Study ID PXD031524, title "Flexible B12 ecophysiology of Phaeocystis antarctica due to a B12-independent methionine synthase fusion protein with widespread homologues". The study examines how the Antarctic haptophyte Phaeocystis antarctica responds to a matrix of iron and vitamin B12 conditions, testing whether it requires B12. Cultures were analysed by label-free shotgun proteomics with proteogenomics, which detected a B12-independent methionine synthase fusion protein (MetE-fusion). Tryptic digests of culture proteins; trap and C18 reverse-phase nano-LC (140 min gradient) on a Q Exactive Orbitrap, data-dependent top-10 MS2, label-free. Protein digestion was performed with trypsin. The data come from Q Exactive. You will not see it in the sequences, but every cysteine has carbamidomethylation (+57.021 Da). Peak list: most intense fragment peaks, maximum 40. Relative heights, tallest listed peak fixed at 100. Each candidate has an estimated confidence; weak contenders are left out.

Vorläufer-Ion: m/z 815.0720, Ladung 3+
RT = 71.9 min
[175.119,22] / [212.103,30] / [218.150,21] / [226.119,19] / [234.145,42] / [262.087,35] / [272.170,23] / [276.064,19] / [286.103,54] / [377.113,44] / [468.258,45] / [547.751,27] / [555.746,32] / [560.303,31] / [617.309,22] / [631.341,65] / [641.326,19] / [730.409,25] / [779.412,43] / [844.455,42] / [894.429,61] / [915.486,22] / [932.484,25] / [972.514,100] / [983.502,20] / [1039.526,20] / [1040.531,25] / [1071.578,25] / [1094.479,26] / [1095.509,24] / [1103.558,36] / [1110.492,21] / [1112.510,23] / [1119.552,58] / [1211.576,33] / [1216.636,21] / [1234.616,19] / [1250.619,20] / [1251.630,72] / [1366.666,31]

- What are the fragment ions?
  y2+ +AK at 218.150, y5+ +NEV at 560.303, y6+ +A at 631.341, y7+ +V at 730.409, y8+ +N at 844.455, y9+ +A at 915.486, y10+ +G at 972.514, y11+ +M[+15.9949] at 1119.552, b5+ at 468.258, b8+ +PDV at 779.412, b9+ +D at 894.429, b11+ +MS at 1112.510, b12+ +V at 1211.576, b5-NH3++ at 226.119, b11-H2O++ at 547.751, internal PN at 212.103

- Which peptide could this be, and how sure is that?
  KGPNAPDVDMSVLM[+15.9949]GANVANEVAK, 0.85; else KGPNAPDVDM[+15.9949]SVLMGANVANEVAK, 0.15
Same sequence; the site is what is uncertain.